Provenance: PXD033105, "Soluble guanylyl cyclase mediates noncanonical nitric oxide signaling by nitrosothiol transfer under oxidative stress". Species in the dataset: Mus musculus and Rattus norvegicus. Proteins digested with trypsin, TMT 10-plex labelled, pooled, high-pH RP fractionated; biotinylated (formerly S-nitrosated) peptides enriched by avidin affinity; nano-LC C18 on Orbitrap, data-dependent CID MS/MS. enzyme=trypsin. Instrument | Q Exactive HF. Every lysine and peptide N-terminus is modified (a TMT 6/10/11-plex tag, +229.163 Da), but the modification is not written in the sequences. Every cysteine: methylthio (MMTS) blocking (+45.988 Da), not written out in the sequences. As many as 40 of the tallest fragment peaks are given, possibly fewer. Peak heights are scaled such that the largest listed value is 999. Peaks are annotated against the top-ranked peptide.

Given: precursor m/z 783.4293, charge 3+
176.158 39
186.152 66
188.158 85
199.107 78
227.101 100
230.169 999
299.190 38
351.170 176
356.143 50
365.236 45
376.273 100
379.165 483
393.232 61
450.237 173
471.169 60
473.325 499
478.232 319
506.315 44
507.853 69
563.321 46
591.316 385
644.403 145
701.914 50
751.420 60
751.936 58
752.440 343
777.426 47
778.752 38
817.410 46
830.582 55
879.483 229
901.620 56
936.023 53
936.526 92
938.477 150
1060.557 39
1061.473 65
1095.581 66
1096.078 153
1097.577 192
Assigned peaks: {"376.273": "y(1)", "473.325": "y(2)", "830.582": "y(3)", "901.620": "y(4)", "507.853": "y(5)++", "644.403": "y(8)++", "701.914": "y(9)++", "879.483": "y(12)++", "936.023": "y(13)++", "379.165": "b(1)", "478.232": "b(2)", "591.316": "b(3)", "817.410": "b(5)", "1061.473": "b(7)", "938.477": "b(13)++", "351.170": "a(1)", "450.237": "a(2)", "563.321": "a(3)", "777.426": "p-H2O+++", "199.107": "int(PE-CO)", "227.101": "int(PE)", "356.143": "int(PEE)", "471.169": "int(PEED)", "230.169": "tag ion", "936.526": "y(13)++ isotope"}
Sequence: CVLPEEDSGELAKPK
Match confidence: 99%
Chemical formula: C94[13C]12H177N20[15N]3O31S2
Bonds covered: 11 of 14
Neutral mass: 2347.266 Da